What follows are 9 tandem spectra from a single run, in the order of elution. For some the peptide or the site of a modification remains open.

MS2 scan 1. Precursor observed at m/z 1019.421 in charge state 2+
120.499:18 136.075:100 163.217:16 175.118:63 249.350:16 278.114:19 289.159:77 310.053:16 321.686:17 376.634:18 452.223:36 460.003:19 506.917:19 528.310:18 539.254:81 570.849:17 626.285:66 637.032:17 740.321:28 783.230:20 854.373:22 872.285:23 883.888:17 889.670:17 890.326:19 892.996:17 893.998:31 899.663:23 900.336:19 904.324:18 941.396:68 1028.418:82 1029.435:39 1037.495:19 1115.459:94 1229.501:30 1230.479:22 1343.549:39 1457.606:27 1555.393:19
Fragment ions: 136.075 (Imm-Y), 175.118 (y1+), 278.114 (YN internal), 289.159 (y2+), 452.223 (y3+), 539.254 (y4+), 626.285 (y5+), 740.321 (y6+), 854.373 (y7+), 941.396 (y8+), 1028.418 (y9+), 1115.459 (y10+), 1229.501 (y11+), 1343.549 (y12+), 1457.606 (y13+)
Putative peptide: TSYNNNNNSSSNNSSYNR picked at isotope +1, probability 0.99
Modified residues: none; Share of listed intensity explained: 63%

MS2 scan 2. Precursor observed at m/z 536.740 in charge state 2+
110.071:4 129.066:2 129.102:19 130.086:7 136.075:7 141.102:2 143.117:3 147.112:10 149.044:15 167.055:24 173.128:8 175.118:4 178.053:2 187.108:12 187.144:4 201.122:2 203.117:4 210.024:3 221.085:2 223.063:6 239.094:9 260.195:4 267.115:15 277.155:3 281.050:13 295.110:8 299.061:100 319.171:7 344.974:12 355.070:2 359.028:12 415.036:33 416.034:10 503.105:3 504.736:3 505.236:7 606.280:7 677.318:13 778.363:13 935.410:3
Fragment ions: 175.118 (y1+), 267.115 (a2+), 295.110 (b2+), 504.736 (p-CH4SO++), 505.236 (y4+), 606.280 (y5+), 677.318 (y6+), 778.363 (y7+)
Putative peptide: M(ox)FTATGE(cam)SR, probability 0.40

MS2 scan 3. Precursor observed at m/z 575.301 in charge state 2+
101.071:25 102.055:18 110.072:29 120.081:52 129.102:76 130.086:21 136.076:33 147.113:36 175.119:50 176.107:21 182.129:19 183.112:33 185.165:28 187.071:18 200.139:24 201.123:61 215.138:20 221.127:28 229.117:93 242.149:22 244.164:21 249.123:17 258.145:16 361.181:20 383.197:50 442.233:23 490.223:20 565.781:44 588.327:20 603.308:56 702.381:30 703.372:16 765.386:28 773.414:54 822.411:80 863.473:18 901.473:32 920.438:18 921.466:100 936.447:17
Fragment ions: 101.071 (Imm-Q), 102.055 (Imm-E), 120.081 (Imm-F), 175.119 (y1+), 221.127 (a2+), 249.123 (b2+), 361.181 (y2+), 442.233 (y7-H2O++), 490.223 (y3+), 603.308 (y4+), 702.381 (y5+), 773.414 (y6+), 901.473 (y7+)
Putative peptide: FTQAVIEE(cam)R, probability 0.70

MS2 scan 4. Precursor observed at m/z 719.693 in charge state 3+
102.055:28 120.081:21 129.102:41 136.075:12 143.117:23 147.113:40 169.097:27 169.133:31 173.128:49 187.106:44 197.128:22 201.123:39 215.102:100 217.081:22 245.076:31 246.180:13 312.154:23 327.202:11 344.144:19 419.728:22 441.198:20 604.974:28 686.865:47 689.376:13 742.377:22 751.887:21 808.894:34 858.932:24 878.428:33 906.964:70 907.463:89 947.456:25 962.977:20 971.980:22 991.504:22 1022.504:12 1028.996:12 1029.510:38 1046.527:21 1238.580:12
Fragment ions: 102.055 (Imm-E), 129.102 (y1-H2O+), 147.113 (y1+), 169.133 (PV-CO internal), 187.106 (a2+), 197.128 (PV internal), 215.102 (b2+), 217.081 (ES internal), 245.076 (DE internal), 246.180 (y2+), 312.154 (PVD internal), 327.202 (PTK internal), 344.144 (b3+), 441.198 (b4+), 604.974 (y16+++), 686.865 (y12++), 689.376 (y6+), 742.377 (y13-H2O++), 808.894 (y14++), 906.964 (y16++), 907.463 (y16++ isotope), 947.456 (y8+), 962.977 (y17-NH3++), 1028.996 (y18++), 1029.510 (y9-NH3+), 1046.527 (y9+)
Putative peptide: VDEPVDEPTKVEESVEQVK picked at isotope +1, probability 0.99
Modified residues: none; Share of listed intensity explained: 72%

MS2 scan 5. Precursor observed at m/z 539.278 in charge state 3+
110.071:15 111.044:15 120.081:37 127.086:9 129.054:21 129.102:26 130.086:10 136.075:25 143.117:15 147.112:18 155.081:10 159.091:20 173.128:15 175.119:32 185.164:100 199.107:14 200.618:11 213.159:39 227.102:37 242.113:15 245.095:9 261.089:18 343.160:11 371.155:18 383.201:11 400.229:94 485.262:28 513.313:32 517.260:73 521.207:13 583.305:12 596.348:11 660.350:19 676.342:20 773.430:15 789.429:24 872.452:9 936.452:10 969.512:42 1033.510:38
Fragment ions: 127.086 (GP-CO internal), 155.081 (GP internal), 175.119 (y1+), 185.164 (a2+), 199.107 (PE-CO internal), 200.618 (y3++), 213.159 (b2+), 227.102 (PE internal), 242.113 (SGP internal), 261.089 (PM(diox) internal), 371.155 (SGPE internal), 383.201 (y3-NH3+), 400.229 (y3+), 485.262 (y8-CH4SO++), 513.313 (y4+), 517.260 (y8++), 521.207 (PM(diox)IM(ox) internal), 583.305 (b6+), 596.348 (y5-CH4SO+), 660.350 (y5+), 773.430 (y6+), 936.452 (y7+), 969.512 (y8-CH4SO+), 1033.510 (y8+)
Putative peptide: LVSGPEPM(diox)IM(ox)IPQR, probability 0.90
Modified residues: dioxidation on M8 and oxidation on M10; Share of listed intensity explained: 71%

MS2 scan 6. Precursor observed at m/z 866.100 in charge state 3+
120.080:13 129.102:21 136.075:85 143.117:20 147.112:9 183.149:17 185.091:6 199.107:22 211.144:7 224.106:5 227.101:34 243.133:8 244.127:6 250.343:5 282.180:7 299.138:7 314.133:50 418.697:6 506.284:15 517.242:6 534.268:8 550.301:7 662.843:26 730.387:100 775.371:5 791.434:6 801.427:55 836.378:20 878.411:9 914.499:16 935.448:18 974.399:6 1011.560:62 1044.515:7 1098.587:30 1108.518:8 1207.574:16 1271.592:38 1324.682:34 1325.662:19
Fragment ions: 129.102 (y1-H2O+), 136.075 (Imm-Y), 143.117 (a2+), 147.112 (y1+), 183.149 (PI-CO internal), 185.091 (SP internal), 199.107 (b4-NH3++), 211.144 (PI internal), 227.101 (PE internal), 244.127 (DK internal), 282.180 (PIA internal), 314.133 (PES internal), 506.284 (y9++), 517.242 (y4-NH3+), 534.268 (y4+), 662.843 (y12++), 730.387 (y6+), 801.427 (y7+), 914.499 (y8+), 1011.560 (y9+), 1098.587 (y10+), 1108.518 (b10+), 1271.592 (b11+), 1324.682 (y12+)
Putative peptide: GIDKPM(ox)LSSYYPESPIAPVQC(cam)VK picked at isotope +1, probability 0.90
Modified residues: oxidation on M6 and carbamidomethylation on C21; Share of listed intensity explained: 81%

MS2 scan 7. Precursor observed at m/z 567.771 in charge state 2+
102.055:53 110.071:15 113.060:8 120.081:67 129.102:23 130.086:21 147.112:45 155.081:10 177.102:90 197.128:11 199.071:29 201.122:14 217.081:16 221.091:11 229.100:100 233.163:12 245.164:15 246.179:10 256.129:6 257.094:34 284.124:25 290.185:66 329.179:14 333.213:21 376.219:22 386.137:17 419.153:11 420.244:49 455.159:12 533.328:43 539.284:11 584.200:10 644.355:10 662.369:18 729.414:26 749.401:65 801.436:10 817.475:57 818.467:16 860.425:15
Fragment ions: 102.055 (Imm-E), 129.102 (y1-H2O+), 130.086 (y1-NH3+), 147.112 (y1+), 199.071 (ES-H2O internal), 201.122 (LS internal), 217.081 (ES internal), 229.100 (a2+), 246.179 (y2+), 257.094 (b2+), 333.213 (y3+), 386.137 (b3+), 420.244 (y4+), 455.159 (b4-H2O+), 533.328 (y5+), 584.200 (b5-H2O+), 644.355 (y6-H2O+), 662.369 (y6+), 749.401 (y7+)
Putative peptide: C(pyrocam)LESELSSVK, probability 0.75

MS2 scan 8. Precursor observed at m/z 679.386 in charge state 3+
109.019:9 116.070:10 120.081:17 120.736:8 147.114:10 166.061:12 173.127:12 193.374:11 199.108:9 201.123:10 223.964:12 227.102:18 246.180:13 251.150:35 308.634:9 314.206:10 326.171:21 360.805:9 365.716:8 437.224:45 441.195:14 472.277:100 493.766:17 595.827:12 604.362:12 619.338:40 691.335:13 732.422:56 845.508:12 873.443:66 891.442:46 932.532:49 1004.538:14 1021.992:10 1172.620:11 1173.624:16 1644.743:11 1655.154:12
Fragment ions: 120.081 (Imm-F), 147.114 (y1+), 173.127 (VT-CO internal), 199.108 (PE-CO internal), 201.123 (VT internal), 227.102 (PE internal), 246.180 (y2+), 251.150 (b2+), 314.206 (VTL internal), 326.171 (PDL internal), 437.224 (b8-H2O++), 441.195 (PDLD internal), 472.277 (y4+), 493.766 (b9-H2O++), 595.827 (b11++), 619.338 (y5+), 691.335 (b6+), 732.422 (y6+), 845.508 (y7+), 873.443 (b8-H2O+), 891.442 (b8+), 932.532 (y8+), 1004.538 (b9+), 1172.620 (b11-H2O+), 1173.624 (b11-H2O+ isotope)
Putative peptide: IHPDLDVTLVSLLFPEVK picked at isotope +1, probability 0.99
Modified residues: none; Share of listed intensity explained: 83%

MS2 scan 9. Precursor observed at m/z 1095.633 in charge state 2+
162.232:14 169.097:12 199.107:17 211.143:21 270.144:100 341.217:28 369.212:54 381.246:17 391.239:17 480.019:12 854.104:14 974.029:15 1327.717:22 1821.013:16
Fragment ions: 169.097 (PA internal), 199.107 (b2+), 211.143 (PI internal), 270.144 (b3+), 341.217 (a4+), 369.212 (b4+), 381.246 (AVPI internal), 1327.717 (y11+)
Putative peptide: TPAVPILGIPQIEDQLLPFK picked at isotope +1, probability 0.90
Modified residues: none; Share of listed intensity explained: 76%

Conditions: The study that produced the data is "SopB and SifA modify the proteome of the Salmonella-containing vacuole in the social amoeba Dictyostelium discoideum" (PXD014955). Species in the dataset: Dictyostelium discoideum and Salmonella enterica subsp. enterica serovar Typhimurium str. 14028S. Sample conditions: fraction: gel slice 3. Digestion protease: trypsin. Precursors were fragmented using HCD; instrument: Q Exactive.